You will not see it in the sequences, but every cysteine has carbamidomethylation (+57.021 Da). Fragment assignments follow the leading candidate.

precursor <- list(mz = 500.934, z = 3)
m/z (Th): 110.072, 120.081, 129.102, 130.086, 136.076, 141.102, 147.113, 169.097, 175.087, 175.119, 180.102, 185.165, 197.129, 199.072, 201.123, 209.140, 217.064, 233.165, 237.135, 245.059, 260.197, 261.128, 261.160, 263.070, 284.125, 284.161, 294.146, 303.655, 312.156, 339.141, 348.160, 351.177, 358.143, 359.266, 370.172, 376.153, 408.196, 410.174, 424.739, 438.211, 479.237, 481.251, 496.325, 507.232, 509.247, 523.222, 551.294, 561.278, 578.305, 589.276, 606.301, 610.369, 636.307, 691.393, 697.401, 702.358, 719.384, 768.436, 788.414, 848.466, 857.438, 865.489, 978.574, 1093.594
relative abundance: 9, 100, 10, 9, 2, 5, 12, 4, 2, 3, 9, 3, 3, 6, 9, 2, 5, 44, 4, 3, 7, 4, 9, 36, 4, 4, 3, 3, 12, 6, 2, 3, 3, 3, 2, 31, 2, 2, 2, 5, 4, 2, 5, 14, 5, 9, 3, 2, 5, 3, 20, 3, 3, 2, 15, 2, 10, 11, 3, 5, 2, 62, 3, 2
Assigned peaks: immonium H at 110.072 | immonium F at 120.081 | y1-H2O at 129.102 | y1-NH3 at 130.086 | internal PA-CO at 141.102 | y1 at 147.113 | internal PA at 169.097 | internal HV-CO at 209.140 | a2 at 233.165 | internal HV at 237.135 | y2 at 260.197 | internal LM[Oxidation] at 261.128 | b2 at 261.160 | internal M[Oxidation]D at 263.070 | internal SNH at 339.141 | internal NHV at 351.177 | y3 at 359.266 | internal PASN at 370.172 | internal LM[Oxidation]D at 376.153 | b3 at 408.196 | y8-NH3(2+) at 424.739 | internal SNHV at 438.211 | y4 at 496.325 | internal PASNH at 507.232 | b4 at 523.222 | internal PASNHV at 606.301 | y5 at 610.369 | b5 at 636.307 | y6 at 697.401 | y7 at 768.436 | y8-NH3 at 848.466 | y8 at 865.489 | y9 at 978.574 | y10 at 1093.594
Top hit: FLM[Oxidation]DLPASNHVLK (firm, 99%)
Modifications: oxidation on M3; Elemental formula: C68H109N17O19S; Calculated mass: 1499.7806 Da; Bonds covered: 11 of 12; From protein: NTF2-related export protein (SFRICE_014942, A0A2H1WQ09); Species: Spodoptera frugiperda; Neutral mass: 1499.780 Da; Order not fixed by the main ion series: F1-L2

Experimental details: Species in the dataset: Spodoptera frugiperda and Trichoplusia ni. Sample conditions: strain: Sf21; material: cells; extract: tryptic peptides, high pH reversed-phase prefractionated; method: MaxQuant Andromeda peak list, HCD FTMS. Proteolysis: trypsin. The peak lists were processed by MaxQuant, which moves fragments of known charge to their 1+ m/z.